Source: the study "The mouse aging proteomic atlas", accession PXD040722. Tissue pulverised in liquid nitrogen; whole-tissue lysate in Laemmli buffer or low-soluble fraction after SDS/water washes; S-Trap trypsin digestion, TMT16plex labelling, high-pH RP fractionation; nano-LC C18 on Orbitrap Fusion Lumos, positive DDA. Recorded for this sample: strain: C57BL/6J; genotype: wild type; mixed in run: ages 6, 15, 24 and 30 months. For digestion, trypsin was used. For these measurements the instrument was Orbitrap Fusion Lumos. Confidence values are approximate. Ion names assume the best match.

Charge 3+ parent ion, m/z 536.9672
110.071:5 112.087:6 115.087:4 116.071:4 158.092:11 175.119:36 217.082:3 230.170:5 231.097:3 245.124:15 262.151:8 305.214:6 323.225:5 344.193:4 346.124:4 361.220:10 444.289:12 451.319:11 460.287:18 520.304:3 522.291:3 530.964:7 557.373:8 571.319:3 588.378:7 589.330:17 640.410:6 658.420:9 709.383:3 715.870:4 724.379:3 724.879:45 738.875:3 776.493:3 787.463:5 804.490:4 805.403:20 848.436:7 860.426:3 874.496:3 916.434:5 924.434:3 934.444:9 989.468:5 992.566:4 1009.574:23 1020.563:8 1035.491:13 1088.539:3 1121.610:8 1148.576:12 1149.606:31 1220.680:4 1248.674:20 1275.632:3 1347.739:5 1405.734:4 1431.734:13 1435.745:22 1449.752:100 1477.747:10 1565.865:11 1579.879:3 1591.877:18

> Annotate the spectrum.
y1 175.119 | y2 262.151 | y3 361.220 | y4 460.287 | y5 589.330 | y7 805.403 | y8 934.444 | y9 1035.491 | y10 1148.576 | b4 804.490 | b6 1020.563 | b7 1149.606 | b8 1248.674 | b9 1347.739 | y1-NH3 158.092 | y2-NH3 245.124 | y3-NH3 344.193 | y5-H2O 571.319 | y8-H2O 916.434 | b2-NH3 557.373 | b3-NH3 658.420 | b4-NH3 787.463 | b5-NH3 874.496 | b10-NH3^2 709.383 | a4 776.493 | a6 992.566 | a7 1121.610 | a8 1220.680 | precursor-H2O^3 530.964 | int. ES 217.082 | int. TE 231.097 | int. ESE 346.124 | imm(R-NH3) 112.087 | whole tag 305.214

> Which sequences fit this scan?
  (tmtpro)-RITESEEVVSR - 99%

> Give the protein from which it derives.
Prelamin-A/C (Lmna, P48678), residues 62 to 72.

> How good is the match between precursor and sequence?
The theoretical m/z is 536.9674, which gives an error of -0.4 ppm.